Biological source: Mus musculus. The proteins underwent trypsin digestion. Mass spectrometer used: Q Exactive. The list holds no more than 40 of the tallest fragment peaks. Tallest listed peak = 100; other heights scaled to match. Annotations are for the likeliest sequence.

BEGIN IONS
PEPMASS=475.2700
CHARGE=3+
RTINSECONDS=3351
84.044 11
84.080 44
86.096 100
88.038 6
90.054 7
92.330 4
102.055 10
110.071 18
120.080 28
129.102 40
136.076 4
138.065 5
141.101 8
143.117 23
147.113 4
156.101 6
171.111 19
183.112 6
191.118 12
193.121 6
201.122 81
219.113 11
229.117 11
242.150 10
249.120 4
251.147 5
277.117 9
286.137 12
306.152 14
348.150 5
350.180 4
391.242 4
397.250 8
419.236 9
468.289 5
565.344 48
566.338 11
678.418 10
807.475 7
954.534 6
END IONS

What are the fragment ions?
84.044: immonium E-H2O | 84.080: immonium K-NH3 | 86.096: immonium L/I | 88.038: a1 | 102.055: immonium E | 110.071: immonium H | 120.080: immonium F | 129.102: y1-H2O | 143.117: internal LG-CO | 147.113: y1 | 171.111: internal LG | 191.118: internal AF-CO | 201.122: a2 | 219.113: internal AF | 229.117: b2 | 242.150: internal GLA | 249.120: internal FE-CO | 251.147: internal HI | 277.117: internal FE | 286.137: b3 | 306.152: internal PAH | 348.150: internal AFE | 397.250: y3 | 419.236: internal IPAH | 468.289: y4 | 565.344: y5 | 678.418: y6 | 807.475: y7 | 954.534: y8

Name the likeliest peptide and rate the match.
DLGLAFEIPAHIK
Confidence in the match: 0.99

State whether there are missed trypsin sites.
Missed cleavages: none.

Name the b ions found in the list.
b2 and b3.